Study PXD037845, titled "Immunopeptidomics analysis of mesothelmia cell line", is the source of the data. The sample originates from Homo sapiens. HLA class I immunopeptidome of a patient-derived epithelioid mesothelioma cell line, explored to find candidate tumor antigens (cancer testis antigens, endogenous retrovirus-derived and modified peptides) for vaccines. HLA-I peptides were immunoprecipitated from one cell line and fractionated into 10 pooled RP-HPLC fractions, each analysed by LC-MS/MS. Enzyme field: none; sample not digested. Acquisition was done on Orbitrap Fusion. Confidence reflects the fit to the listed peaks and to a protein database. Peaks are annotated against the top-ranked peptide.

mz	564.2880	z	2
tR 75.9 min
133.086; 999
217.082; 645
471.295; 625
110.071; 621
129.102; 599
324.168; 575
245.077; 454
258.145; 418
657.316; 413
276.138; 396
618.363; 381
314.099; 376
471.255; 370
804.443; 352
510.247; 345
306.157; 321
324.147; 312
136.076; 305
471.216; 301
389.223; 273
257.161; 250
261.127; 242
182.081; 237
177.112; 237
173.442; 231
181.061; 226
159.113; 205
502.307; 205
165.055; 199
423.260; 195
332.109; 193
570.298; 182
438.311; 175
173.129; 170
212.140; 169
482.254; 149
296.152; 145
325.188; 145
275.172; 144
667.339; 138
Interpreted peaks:
| m/z | ion |
|---|---|
| 136.076 | immonium Y |
| 182.081 | y1 |
| 217.082 | a2 |
| 245.077 | b2 |
| 314.099 | b3-H2O |
| 332.109 | b3 |
| 389.223 | int(LM[Oxidation]K) |
| 423.260 | y3 |
| 502.307 | int(LLM[Oxidation]K) |
| 570.298 | y4 |
Best hit: DESLLM[Oxidation]KLY
Est. probability: 99%
Chemical formula: C50H82N10O17S | Precursor error: +3.0 ppm | Bonds covered: 5 of 8 | Species: Homo sapiens | Measured neutral mass: 1126.561 Da | Order not fixed by the main ion series: D1-E2, K7-L8
Further peaks fit a co-eluting peptide: SVHWFPVQK (2+), giving y2 275.172, b3 324.168, y4 471.295, b4 510.247, y5 618.363, b5 657.316, y6 804.443